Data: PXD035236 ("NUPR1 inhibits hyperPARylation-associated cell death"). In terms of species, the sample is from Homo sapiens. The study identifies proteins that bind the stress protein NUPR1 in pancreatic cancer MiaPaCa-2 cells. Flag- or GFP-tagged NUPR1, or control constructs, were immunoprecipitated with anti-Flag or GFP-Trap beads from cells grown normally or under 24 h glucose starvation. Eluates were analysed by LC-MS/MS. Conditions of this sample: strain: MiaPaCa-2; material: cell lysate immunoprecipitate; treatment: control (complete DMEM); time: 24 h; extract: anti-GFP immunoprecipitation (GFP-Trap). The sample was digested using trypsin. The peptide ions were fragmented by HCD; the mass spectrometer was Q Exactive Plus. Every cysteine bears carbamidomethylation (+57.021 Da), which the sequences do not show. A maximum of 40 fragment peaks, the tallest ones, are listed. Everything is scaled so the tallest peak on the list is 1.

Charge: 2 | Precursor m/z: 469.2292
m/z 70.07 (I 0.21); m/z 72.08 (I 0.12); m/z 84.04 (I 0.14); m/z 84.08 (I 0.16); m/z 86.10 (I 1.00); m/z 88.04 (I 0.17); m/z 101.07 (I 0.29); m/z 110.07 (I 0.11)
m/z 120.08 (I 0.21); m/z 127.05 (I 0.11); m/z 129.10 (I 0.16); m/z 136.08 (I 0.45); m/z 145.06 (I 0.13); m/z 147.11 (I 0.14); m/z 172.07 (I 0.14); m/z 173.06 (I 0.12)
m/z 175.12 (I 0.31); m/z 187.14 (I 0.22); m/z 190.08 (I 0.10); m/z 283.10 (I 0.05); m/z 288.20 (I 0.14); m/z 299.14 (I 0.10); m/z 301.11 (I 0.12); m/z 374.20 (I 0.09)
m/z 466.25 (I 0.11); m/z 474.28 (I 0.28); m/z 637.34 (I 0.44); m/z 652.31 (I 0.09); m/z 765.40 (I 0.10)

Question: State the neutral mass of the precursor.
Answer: Multiplying (m/z − 1.00728) by 2 gives a neutral mass of 936.444 Da.

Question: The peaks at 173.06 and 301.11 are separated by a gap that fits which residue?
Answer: Peak-to-peak difference 128.05; matches glutamine (Q), residue mass 128.06.

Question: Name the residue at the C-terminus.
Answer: Arginine, symbol R.

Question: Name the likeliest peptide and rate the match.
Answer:
1) DGQYWIR [confident, 99%]

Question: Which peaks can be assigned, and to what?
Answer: y1 at 175.12; y2 at 288.20; y3 at 474.28; y4 at 637.34; y5 at 765.40; b2 at 173.06; b3 at 301.11; b3-18 at 283.10; a1 at 88.04; a2 at 145.06; imm Q-17 at 84.04; imm L/I at 86.10; imm Q at 101.07; imm Y at 136.08